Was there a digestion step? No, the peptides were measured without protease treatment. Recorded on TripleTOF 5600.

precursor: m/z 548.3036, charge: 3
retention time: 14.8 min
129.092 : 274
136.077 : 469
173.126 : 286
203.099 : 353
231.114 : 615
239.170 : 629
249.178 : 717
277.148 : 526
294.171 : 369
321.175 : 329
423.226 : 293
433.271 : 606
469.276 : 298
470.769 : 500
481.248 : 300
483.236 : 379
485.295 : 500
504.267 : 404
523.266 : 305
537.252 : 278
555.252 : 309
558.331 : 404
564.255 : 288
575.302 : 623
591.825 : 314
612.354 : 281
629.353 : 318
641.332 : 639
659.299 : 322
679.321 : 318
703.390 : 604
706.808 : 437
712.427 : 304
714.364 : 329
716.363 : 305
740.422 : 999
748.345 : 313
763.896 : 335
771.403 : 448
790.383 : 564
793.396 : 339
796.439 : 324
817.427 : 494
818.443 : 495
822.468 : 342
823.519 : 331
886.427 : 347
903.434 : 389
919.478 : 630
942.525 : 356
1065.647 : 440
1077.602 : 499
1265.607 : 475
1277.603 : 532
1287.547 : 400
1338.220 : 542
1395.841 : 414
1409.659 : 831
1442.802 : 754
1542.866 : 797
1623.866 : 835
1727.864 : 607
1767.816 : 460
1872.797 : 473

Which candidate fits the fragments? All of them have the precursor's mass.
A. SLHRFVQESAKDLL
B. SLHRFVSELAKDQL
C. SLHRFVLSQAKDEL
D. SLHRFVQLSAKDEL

C, which is SLHRFVLSQAKDEL. b and y ions matched: 5 for A, 5 for B, 9 for C and 6 for D.

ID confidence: very high
Peak identities:
* 173.126 = a2
* 321.175 = b5++
* 470.769 = b8++
* 504.267 = y4
* 575.302 = y5
* 641.332 = b5
* 703.390 = y6
* 712.427 = a6
* 740.422 = b6
* 790.383 = y7
* 886.427 = y8-NH3
* 1442.802 = y12